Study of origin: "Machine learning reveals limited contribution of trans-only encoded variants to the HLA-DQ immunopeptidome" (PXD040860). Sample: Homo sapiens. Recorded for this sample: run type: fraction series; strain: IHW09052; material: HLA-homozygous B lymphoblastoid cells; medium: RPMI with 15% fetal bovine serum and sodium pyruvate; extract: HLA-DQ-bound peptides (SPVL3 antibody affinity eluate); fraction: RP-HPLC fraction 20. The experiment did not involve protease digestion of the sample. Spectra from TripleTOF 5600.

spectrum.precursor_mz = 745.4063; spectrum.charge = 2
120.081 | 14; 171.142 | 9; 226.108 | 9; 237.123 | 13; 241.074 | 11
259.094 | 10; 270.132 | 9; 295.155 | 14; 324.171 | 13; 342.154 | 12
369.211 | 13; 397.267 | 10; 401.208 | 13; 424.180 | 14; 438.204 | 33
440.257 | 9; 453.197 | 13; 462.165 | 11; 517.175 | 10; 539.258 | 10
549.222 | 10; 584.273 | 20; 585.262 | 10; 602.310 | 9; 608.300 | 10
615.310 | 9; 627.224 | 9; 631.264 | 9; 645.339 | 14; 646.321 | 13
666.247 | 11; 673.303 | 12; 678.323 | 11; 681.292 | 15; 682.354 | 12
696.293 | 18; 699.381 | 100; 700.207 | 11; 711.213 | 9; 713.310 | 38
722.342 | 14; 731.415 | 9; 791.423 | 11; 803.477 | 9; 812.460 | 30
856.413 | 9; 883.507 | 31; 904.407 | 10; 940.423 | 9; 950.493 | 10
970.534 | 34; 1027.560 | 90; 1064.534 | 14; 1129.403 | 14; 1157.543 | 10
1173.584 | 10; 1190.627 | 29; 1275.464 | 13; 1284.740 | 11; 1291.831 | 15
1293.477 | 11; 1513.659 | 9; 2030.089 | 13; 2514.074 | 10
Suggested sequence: VVTYGSALPAEINR (probable)
PTMs: none; Calculated mass: 1488.7936 Da; Precursor error: +3.0 ppm; Share of listed intensity explained: 34%; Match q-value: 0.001; Source protein: Dermatan-sulfate epimerase (DSE, Q9UL01); Residues: 399-412; Observed mass: 1488.798 Da; Order not shown by the fragments: V1-T3, P9-R14
Ions assigned: 699.381: y6+, 1027.560: y10+, 970.534: y9+, 883.507: y8+, 812.460: y7+, 1190.627: y11+, 682.354: y6-NH3+, 791.423: b8+, 1173.584: y11-NH3+